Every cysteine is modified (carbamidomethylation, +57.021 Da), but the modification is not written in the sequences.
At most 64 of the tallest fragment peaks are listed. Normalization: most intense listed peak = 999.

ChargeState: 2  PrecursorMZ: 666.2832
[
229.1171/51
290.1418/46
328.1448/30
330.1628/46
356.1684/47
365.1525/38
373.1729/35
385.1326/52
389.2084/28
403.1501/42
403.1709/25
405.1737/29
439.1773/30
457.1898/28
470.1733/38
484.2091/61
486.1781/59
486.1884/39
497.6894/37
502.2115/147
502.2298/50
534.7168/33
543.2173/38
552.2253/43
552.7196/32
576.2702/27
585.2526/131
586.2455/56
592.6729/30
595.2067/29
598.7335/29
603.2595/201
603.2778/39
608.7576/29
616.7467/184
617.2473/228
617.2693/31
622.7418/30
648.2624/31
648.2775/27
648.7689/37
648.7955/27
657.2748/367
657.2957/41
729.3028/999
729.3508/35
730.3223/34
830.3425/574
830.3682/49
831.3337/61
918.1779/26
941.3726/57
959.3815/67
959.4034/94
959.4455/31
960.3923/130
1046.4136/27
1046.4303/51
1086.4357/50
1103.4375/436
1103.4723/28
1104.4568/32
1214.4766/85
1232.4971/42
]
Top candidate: VEGSETPY(ph)VDR
Conf.: 99%
Formula: C53H83N14O24P
Mass error: +5.7 ppm
Cleavages seen: 8 of 10
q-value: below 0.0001
Source protein: Splicing factor ESS-2 homolog (ESS2, Q96DF8)
Protein's organism: Homo sapiens
What each peak is:
229.12,b2
290.14,y2
365.15,y5++
373.17,b4
389.21,y3
484.21,b5-H2O
502.21,b5
543.22,y9-H2O++
552.23,y9++
585.25,b6-H2O
603.26,b6
616.75,y10++
617.25,y10++ M+1
657.27,precursor-H2O++
729.30,y5
830.34,y6
941.37,y7-H2O
959.38,y7
1046.41,y8
1086.44,y9-NH3
1103.44,y9
1214.48,y10-H2O
1232.50,y10

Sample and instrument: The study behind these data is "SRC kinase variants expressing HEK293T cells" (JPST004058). The biological material was derived from Homo sapiens. Conditions of this sample: strain: HEK293T; material: cell lysate; extract: TiO2 phosphopeptide enrichment. Protease used: trypsin.